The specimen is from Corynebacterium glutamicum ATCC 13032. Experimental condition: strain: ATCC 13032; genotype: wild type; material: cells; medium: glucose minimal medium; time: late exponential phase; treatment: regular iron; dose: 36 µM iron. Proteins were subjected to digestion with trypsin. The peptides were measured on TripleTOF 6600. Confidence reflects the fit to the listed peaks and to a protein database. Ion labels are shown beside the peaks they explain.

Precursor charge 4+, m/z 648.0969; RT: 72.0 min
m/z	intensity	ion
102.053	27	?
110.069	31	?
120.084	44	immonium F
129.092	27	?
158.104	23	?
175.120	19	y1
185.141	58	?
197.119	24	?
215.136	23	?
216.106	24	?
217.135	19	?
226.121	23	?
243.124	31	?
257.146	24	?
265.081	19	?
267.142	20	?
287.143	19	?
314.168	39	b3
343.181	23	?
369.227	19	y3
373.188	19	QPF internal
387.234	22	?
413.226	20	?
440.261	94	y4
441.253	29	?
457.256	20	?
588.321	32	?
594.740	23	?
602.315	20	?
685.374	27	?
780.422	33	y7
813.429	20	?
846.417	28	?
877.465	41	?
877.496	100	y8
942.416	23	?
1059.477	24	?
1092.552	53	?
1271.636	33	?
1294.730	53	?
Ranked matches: {"ALEVIELTGQPFQASQPPKDAPPR": "90%"}
Modified residues: none
Formula: C116H185N31O36
Theoretical neutral mass: 2588.3599 Da
Intensity explained: 29%
Bonds covered: 6 of 23
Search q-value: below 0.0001
Observed mass: 2588.358 Da
Order taken from the database: A1-E3, V4-Q16, P18-D20